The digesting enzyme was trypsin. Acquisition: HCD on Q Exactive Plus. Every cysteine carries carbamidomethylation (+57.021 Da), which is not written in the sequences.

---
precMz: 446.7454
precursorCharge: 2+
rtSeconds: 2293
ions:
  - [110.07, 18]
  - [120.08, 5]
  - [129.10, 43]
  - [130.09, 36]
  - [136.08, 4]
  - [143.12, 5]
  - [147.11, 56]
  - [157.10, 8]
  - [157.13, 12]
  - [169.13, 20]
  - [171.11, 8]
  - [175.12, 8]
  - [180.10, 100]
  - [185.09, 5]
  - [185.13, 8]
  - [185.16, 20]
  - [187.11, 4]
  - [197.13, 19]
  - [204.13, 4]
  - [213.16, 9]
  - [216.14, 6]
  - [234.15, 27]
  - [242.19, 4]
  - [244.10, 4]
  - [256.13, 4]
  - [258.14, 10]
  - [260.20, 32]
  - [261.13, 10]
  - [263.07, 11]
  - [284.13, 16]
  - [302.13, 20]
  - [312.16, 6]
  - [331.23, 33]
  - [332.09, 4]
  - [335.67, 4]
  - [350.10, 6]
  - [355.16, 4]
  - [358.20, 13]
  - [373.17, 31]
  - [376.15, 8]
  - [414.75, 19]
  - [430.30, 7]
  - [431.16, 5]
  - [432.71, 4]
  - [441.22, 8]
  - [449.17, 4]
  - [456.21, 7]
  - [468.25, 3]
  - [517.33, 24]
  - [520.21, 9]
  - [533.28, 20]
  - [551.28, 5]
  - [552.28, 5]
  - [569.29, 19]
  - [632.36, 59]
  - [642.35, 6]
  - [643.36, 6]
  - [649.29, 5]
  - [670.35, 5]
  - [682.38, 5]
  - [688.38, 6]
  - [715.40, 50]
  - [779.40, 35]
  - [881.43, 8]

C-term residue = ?
Lysine (K)

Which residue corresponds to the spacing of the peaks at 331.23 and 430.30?
The separation is 99.07, consistent with valine (V) at residue mass 99.07.

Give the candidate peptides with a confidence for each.
LM[+15.9949]DSVALK - 99%

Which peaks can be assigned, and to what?
y6: 632.36
y1: 147.11
y7-CH4SO: 715.40
y1-H2O: 129.10
y1-NH3: 130.09
y7: 779.40
y3: 331.23
y2: 260.20
internal DSVA: 373.17
y5: 517.33
internal DSV: 302.13
b6-CH4SO: 569.29
b2-CH4SO: 197.13
prec-CH4SO++: 414.75
internal DSV-H2O: 284.13
internal SVA: 258.14
b2: 261.13
b3: 376.15
y4: 430.30
b3-CH4SO: 312.16
internal M[+15.9949]DS: 350.10
b7-CH4SO: 682.38
internal M[+15.9949]DSV: 449.17
internal M[+15.9949]DS-H2O: 332.09
y2-H2O: 242.19

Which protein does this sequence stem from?
CXXC motif containing zinc binding protein (CZIB, Q9NWV4), residues 48 to 55.

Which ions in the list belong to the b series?
b2 and b3.

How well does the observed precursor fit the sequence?
The mass error is +3.0 ppm, as the calculated m/z is 446.7441.